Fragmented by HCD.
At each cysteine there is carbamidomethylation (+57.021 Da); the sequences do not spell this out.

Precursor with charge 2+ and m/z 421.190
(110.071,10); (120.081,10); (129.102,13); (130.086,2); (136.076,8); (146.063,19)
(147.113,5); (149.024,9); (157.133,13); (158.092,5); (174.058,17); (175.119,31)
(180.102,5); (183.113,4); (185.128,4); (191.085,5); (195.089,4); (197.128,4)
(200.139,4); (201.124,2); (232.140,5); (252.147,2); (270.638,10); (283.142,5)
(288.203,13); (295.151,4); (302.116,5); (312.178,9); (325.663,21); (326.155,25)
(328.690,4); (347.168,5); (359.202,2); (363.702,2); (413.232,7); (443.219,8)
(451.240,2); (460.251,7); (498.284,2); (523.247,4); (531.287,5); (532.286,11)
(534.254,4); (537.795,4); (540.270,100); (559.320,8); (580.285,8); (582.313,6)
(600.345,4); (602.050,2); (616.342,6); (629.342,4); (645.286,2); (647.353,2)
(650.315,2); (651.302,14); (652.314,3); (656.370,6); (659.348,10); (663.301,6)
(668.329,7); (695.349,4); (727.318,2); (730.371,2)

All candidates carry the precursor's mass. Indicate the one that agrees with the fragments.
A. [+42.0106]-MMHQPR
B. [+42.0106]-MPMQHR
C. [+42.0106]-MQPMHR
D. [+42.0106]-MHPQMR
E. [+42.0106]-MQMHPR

Option: C; peptide: [+42.0106]-MQPMHR. Tally of matched b and y ions: 3 for A, 4 for B, 8 for C, 3 for D and 6 for E.

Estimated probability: 0.90
Explained peaks: {"175.119": "y1", "312.178": "y2", "443.219": "y3", "540.270": "y4", "270.638": "y4++", "668.329": "y5", "174.058": "b1", "302.116": "b2", "158.092": "y1-NH3", "295.151": "y2-NH3", "523.247": "y4-NH3", "651.302": "y5-NH3", "326.155": "y5-NH3++", "146.063": "a1", "110.071": "imm(H)"}